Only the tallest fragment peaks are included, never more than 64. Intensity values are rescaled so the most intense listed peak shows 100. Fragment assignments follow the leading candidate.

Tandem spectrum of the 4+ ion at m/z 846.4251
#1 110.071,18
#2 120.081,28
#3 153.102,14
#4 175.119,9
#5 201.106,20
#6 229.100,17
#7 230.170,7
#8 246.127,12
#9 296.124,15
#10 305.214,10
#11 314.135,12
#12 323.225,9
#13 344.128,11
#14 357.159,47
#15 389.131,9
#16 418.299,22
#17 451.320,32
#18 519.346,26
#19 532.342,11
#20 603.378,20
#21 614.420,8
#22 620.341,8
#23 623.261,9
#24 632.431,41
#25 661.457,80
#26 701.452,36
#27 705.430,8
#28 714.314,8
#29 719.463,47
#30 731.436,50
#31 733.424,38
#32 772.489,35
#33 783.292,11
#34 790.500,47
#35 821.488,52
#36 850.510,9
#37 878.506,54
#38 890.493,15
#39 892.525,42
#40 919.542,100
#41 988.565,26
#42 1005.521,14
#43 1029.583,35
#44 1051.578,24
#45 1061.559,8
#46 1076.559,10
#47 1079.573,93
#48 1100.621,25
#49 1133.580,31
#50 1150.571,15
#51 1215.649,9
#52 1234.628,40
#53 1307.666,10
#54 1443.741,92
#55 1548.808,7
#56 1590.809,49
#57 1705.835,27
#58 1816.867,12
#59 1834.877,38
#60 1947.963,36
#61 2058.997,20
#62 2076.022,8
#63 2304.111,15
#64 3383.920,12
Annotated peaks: 110.071: imm H, 120.081: imm F, 201.106: int(PM-CO), 229.100: int(PM), 305.214: intact tag, 344.128: int(PMD), 357.159: int(PMQ), 389.131: int(C[Carbamidomethyl]PM), 418.299: b1, 451.320: y1, 519.346: b2, 614.420: b3-H2O, 623.261: int(PMDAHA), 632.431: b3, 661.457: y3, 701.452: b4-H2O, 714.314: int(PMQLED), 719.463: b4, 772.489: b5-H2O, 790.500: b5, 821.488: y4, 892.525: y5, 919.542: b6, 1029.583: y6, 1051.578: a7, 1061.559: b7-H2O, 1079.573: b7, 1100.621: y7, 1215.649: y8, 1307.666: b9, 1443.741: y10, 1548.808: b11, 1590.809: y11, 1705.835: y12, 1816.867: y13-H2O, 1834.877: y13, 1947.963: y14, 2058.997: y15-NH3, 2076.022: y15, 2304.111: y17
First choice: [TMTpro]-LTISAEC[Carbamidomethyl]PMQLEDFPMDAHAC[Carbamidomethyl]PLK[TMTpro], confident
Mods: a TMTpro tag on the N-terminus, carbamidomethylation on C7, carbamidomethylation on C21 and a TMTpro tag on K24; Elemental formula: C135[13C]14H238N32[15N]4O44S4; Calculated monoisotopic mass: 3381.6727 Da; Precursor mass error: -0.4 ppm; Bond coverage: 20 of 23; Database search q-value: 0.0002; Neutral mass: 3381.671 Da; Stretches of unproven order: P8-M9, P15-M16, P22-L23

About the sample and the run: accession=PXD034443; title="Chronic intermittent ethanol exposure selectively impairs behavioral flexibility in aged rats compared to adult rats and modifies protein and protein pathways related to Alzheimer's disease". Organism(s): Rattus norvegicus. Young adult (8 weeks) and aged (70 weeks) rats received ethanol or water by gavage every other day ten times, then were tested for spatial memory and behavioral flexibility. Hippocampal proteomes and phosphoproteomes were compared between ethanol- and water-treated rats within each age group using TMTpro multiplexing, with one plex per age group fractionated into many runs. Sample details: material: hippocampus; time: aged (70 weeks old at start); tmt mix: ethanol gavage and water gavage rats; fraction: 1. For digestion, trypsin was used. Tandem mass spectra were obtained on Q Exactive HF.